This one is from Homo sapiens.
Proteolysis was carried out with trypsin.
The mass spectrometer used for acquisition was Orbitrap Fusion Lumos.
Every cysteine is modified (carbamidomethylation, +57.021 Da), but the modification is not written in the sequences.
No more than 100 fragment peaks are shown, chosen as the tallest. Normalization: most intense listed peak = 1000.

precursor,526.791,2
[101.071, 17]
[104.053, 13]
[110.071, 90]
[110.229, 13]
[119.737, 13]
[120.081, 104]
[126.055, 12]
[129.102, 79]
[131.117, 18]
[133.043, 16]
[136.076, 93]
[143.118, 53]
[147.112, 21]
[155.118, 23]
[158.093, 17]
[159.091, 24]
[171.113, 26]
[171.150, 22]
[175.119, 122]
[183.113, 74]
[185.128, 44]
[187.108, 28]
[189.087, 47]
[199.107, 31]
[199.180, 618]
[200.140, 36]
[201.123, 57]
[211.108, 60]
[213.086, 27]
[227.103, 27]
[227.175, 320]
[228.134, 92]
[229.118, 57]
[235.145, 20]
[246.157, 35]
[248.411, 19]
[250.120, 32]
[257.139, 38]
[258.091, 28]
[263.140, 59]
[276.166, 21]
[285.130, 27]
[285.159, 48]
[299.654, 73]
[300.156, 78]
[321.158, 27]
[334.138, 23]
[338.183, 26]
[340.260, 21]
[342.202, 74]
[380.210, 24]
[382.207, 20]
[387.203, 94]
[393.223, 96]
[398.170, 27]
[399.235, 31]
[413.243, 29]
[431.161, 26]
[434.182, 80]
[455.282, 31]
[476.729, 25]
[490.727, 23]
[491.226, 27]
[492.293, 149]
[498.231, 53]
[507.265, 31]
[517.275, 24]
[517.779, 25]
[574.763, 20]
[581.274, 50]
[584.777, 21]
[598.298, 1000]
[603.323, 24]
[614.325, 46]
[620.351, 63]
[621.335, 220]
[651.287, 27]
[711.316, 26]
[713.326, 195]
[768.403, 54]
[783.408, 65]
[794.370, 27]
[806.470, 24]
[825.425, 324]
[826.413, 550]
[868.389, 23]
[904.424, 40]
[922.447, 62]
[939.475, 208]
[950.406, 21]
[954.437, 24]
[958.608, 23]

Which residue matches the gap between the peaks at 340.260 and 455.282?
For a gap of 115.022, the match is aspartate (D), with residue mass 115.027.

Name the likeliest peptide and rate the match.
LLLDPYYR
Match confidence: good
Alternatives: ILLDPYYR - speculative
These differ only by I and L, which have the same mass.

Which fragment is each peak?
136.076 immonium Y
158.093 y1-NH3
175.119 y1
199.180 a2
201.123 int(LD-CO)
213.086 int(DP)
227.175 b2
229.118 int(LD)
299.654 y4++
321.158 y2-NH3
338.183 y2
340.260 b3
342.202 int(LLD)
455.282 b4
581.274 y4-NH3
598.298 y4
713.326 y5
826.413 y6
Probable second peptide in the scan: LNGFEVFAR/2 at m/z 526.78, with b2 228.134, y2 246.157, y3 393.223, y4 492.293, y5 621.335, y6 768.403, y7 825.425, y8 939.475